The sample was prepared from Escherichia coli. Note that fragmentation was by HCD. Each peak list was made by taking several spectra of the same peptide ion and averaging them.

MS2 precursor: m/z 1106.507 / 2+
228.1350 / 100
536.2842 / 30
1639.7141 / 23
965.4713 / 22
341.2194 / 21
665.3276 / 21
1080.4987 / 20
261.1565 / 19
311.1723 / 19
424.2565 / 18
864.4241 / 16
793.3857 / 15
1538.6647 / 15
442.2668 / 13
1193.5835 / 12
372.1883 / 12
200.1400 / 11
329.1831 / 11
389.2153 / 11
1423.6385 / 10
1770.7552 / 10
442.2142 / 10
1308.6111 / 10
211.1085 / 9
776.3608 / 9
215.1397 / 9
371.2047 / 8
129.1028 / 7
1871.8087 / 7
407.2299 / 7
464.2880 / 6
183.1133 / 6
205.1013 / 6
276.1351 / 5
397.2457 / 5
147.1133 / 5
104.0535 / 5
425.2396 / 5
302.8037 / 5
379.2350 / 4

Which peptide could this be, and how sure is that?
INLTMTDDDLDTAQEFQNK
Est. probability: 0.99

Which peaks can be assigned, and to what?
| m/z | ion |
|---|---|
| 228.1350 | b2 |
| 536.2842 | y4 |
| 1639.7141 | y14 |
| 965.4713 | y8 |
| 341.2194 | b3 |
| 665.3276 | y5 |
| 1080.4987 | y9 |
| 261.1565 | y2 |
| 311.1723 | internal-NLT-18 |
| 424.2565 | b4-18 |
| 864.4241 | y7 |
| 793.3857 | y6 |
| 1538.6647 | y13 |
| 442.2668 | b4 |
| 1193.5835 | y10 |
| 372.1883 | y3-17 |
| 200.1400 | a2 |
| 329.1831 | internal-NLT |
| 389.2153 | y3 |
| 1423.6385 | y12 |
| 1770.7552 | y15 |
| 1308.6111 | y11 |
| 211.1085 | b2-17 |
| 776.3608 | y6-17 |
| 215.1397 | internal-LT |
| 371.2047 | y3-18 |
| 129.1028 | y1-18 |
| 1871.8087 | y16 |
| 276.1351 | internal-FQ |
| 147.1133 | y1 |
| 104.0535 | M immonium |
| 425.2396 | b4-17 |

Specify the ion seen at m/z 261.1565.
At m/z 261.1565 the ion is y2, which denotes the last 2 residues (NK), charge 1+.